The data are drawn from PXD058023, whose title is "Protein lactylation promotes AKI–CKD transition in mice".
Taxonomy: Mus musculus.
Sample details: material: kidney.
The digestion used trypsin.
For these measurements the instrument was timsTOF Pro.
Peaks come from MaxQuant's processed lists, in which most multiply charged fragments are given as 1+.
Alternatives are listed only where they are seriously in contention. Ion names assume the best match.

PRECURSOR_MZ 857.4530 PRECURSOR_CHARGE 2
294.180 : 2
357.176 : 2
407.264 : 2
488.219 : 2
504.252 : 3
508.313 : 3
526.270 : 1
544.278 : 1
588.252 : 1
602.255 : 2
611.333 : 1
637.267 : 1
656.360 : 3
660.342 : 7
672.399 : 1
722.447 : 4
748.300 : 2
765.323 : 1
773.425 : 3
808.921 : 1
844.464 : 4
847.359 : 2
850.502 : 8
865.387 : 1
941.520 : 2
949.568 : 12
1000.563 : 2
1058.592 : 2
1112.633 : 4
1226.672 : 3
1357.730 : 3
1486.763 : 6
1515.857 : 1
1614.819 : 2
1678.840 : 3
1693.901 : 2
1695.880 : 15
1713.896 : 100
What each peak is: {"294.180": "y2", "357.176": "b3", "407.264": "y3", "488.219": "b4", "508.313": "y4", "602.255": "b5", "722.447": "y5", "748.300": "b6-NH3", "765.323": "b6", "847.359": "b7-NH3", "850.502": "y6", "949.568": "y7", "1112.633": "y8", "1226.672": "y9", "1357.730": "y10", "1486.763": "y11", "1614.819": "y12", "1713.896": "p"}
Likeliest peptide: VQEMNYVQK[+86.0368]TLFK [good, 90%]
Calculated mass: 1712.8807 Da; Precursor mass error: +6.2 ppm; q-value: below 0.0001; Species: Mus musculus; Order not shown by the fragments: F12-K13